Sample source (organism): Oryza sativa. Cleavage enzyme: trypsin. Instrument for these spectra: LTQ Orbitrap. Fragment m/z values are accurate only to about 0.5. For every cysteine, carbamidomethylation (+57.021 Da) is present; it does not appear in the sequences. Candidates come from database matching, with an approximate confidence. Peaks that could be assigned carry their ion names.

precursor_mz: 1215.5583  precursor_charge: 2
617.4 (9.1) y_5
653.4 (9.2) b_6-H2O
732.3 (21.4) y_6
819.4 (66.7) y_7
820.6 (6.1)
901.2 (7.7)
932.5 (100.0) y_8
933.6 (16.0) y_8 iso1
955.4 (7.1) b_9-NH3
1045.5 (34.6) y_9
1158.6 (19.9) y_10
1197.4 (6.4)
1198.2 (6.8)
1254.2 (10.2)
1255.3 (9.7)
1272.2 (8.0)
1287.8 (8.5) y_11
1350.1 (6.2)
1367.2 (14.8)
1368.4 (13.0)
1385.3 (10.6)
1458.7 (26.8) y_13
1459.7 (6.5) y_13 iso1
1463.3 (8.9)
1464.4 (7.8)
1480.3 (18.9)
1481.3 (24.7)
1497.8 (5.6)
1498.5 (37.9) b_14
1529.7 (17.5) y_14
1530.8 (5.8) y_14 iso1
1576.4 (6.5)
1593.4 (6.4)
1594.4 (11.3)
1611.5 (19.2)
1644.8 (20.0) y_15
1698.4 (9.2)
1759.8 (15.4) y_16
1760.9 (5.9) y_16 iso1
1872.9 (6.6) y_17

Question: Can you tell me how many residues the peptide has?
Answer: 22 residues long.

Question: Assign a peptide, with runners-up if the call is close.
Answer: EANENLDDAGNELILSDEDVVR (very high)

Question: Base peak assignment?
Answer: The peak at m/z 932.5 is assigned to y_8, which represents the last 8 residues (LSDEDVVR), charge 1+.

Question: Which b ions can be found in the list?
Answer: b14.